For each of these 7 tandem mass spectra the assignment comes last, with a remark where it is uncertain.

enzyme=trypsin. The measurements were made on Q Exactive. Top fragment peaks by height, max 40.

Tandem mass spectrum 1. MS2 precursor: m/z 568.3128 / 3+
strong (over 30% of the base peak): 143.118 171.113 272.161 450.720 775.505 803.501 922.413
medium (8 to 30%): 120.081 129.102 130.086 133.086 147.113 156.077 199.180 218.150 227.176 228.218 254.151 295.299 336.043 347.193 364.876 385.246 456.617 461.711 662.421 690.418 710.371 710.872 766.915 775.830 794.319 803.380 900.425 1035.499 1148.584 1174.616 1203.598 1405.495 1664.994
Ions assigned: none made
Best match: not identified

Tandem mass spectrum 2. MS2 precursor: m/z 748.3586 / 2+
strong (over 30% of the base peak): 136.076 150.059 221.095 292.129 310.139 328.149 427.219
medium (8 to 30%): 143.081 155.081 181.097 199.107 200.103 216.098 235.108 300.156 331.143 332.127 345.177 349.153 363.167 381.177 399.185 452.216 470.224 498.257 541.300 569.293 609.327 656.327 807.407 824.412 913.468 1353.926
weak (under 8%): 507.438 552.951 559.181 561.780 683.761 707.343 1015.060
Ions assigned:
| m/z | ion |
|---|---|
| 150.059 | y1 +M |
| 221.095 | y2 +A |
| 349.153 | y3 +Q |
| 143.081 | b2 +AA |
| 470.224 | b5 +PTE |
| 569.293 | b6 +V |
| 656.327 | b7 +S |
| 913.468 | b10 +LGS |
| 331.143 | y3-H2O |
| 332.127 | y3-NH3 |
| 452.216 | b5-H2O |
| 541.300 | a6 |
| 181.097 | internal PT-H2O |
| 199.107 | internal PT |
| 200.103 | internal QA |
| 216.098 | internal GSA |
| 235.108 | internal AY |
| 292.129 | internal YQ |
| 310.139 | internal PTE-H2O |
| 328.149 | internal PTE |
| 345.177 | internal SLGS |
| 363.167 | internal AYQ |
| 399.185 | internal APTE |
| 427.219 | internal PTEV |
| 136.076 | imm Y |
Best match: AAPTEVSLGSAYQAM
Match confidence: 99%
Not ruled out: none
Mass error: +0.1 ppm
Matched intensity: 82%
Peptide ends: one end was not made by the enzyme

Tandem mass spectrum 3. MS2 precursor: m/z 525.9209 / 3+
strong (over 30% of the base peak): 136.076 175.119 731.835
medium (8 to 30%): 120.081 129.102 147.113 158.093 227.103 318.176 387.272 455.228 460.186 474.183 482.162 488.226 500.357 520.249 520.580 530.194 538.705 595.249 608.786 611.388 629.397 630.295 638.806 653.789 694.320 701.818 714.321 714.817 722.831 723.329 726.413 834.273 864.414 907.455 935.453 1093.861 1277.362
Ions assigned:
| m/z | ion |
|---|---|
| 175.119 | y1 +R |
| 387.272 | y3 +IV |
| 500.357 | y4 +L |
| 455.228 | y7^2 +QNE(ca) |
| 638.806 | y10^2 +YGF |
| 731.835 | y12^2 +GE |
| 488.226 | y12^3 |
| 158.093 | y1-NH3 |
| 630.295 | y10-NH3^2 |
| 694.320 | y11-H2O^2 |
| 722.831 | y12-H2O^2 |
| 723.329 | y12-NH3^2 |
| 120.081 | imm F |
| 136.076 | imm Y |
Best match: LGEYGFQNELIVR and a calcium ion in place of two protons (+37.947 Da), position not fixed by the fragments
Match confidence: 90%
Not ruled out: none

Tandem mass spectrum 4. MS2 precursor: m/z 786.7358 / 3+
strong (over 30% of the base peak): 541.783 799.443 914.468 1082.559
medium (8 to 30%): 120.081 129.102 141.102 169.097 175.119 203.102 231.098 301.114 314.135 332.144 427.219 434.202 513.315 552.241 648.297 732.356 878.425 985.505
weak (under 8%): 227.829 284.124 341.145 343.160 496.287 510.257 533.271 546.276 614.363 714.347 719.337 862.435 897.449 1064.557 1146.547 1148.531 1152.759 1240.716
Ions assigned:
| m/z | ion |
|---|---|
| 175.119 | y1 +R |
| 513.315 | y4 +PIQ |
| 614.363 | y5 +T |
| 799.443 | y7 +GQ |
| 914.468 | y8 +N(deam) |
| 985.505 | y9 +A |
| 1082.559 | y10 +P |
| 541.783 | y10^2 |
| 1064.557 | y20^2 |
| 231.098 | b2 +TE |
| 332.144 | b3 +T |
| 546.276 | b5 +IT |
| 878.425 | b8 +GFQ |
| 496.287 | y4-NH3 |
| 897.449 | y8-NH3 |
| 533.271 | y10-NH3^2 |
| 314.135 | b3-H2O |
| 427.219 | b4-H2O |
| 732.356 | b7-H2O |
| 203.102 | a2 |
| 141.102 | internal PA-CO |
| 169.097 | internal PA |
| 284.124 | internal PAN(deam) |
| 301.114 | internal N(deam)GQ |
| 341.145 | internal PAN(deam)G |
| 343.160 | internal QVD |
| 434.202 | internal TGFQ |
| 120.081 | imm F |
Best match: TETITGFQVDAIPAN(deam)GQTPIQR
Match confidence: 99%
Not ruled out: none
Mass error: -0.3 ppm
Matched intensity: 86%

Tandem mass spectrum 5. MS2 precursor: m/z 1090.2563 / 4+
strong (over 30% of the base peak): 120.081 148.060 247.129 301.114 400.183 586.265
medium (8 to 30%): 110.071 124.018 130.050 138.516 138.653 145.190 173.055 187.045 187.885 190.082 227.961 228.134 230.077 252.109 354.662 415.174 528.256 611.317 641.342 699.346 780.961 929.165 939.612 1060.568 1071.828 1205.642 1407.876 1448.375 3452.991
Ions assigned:
| m/z | ion |
|---|---|
| 148.060 | y1 +E |
| 247.129 | y2 +V |
| 611.317 | y5 +HNI |
| 173.055 | b2 +GD |
| 301.114 | b3 +Q |
| 400.183 | b4 +V |
| 586.265 | b5 +W |
| 699.346 | b6 +L |
| 130.050 | y1-H2O |
| 228.134 | internal QV |
| 230.077 | internal DN |
| 252.109 | internal NH |
| 415.174 | internal YHN |
| 528.256 | internal LYHN |
| 110.071 | imm H |
| 120.081 | imm F |
Best match: GDQVWLQVYEGENHN(deam)GVYADNVNDSTFTGFLLYHNIVE
Match confidence: 30%
Not ruled out: GDQVWLQVYEGENHNGVYADNVNDSTFTGFLLYHNIVE via the M+1 peak [15%]; GDQVWLQVYEGENHNGVYADN(deam)VNDSTFTGFLLYHNIVE [5%]; GDQVWLQVYEGEN(deam)HNGVYADNVNDSTFTGFLLYHNIVE [5%]
Deamidation and a 13C precursor both add about 1 Da.

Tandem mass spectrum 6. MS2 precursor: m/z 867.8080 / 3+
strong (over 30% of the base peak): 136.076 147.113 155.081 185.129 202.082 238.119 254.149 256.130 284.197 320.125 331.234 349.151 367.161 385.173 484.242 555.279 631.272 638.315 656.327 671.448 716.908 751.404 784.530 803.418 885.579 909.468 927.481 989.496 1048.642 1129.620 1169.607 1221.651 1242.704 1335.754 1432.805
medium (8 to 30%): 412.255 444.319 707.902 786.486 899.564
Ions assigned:
| m/z | ion |
|---|---|
| 147.113 | y1 +K |
| 331.234 | y3 +AL |
| 444.319 | y4 +I |
| 671.448 | y6 +QV |
| 784.530 | y7 +I |
| 885.579 | y8 +T |
| 1048.642 | y9 +Y |
| 1335.754 | y12 +GTE |
| 1432.805 | y13 +P |
| 716.908 | y13^2 |
| 155.081 | b2 +PG |
| 254.149 | b3 +V |
| 484.242 | b5 +TE |
| 555.279 | b6 +A |
| 656.327 | b7 +T |
| 927.481 | b10 +ITG |
| 1169.607 | b12 +LE |
| 707.902 | y13-H2O^2 |
| 638.315 | b7-H2O |
| 751.404 | b8-H2O |
| 909.468 | b10-H2O |
| 185.129 | internal IA |
| 238.119 | internal PGT-H2O |
| 256.130 | internal PGT |
| 284.197 | internal VIA |
| 385.173 | internal EPGT |
| 412.255 | internal QVIA |
| 136.076 | imm Y |
Best match: PGVTEATITGLEPGTEYTIQVIALK
Match confidence: 99%
Not ruled out: none
Mass error: +2.8 ppm
Matched intensity: 72%

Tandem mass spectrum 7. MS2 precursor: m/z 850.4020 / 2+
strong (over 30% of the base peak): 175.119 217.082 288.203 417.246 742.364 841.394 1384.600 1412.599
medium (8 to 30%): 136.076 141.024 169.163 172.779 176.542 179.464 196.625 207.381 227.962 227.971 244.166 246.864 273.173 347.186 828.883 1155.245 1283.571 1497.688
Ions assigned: none made
Best match: unassigned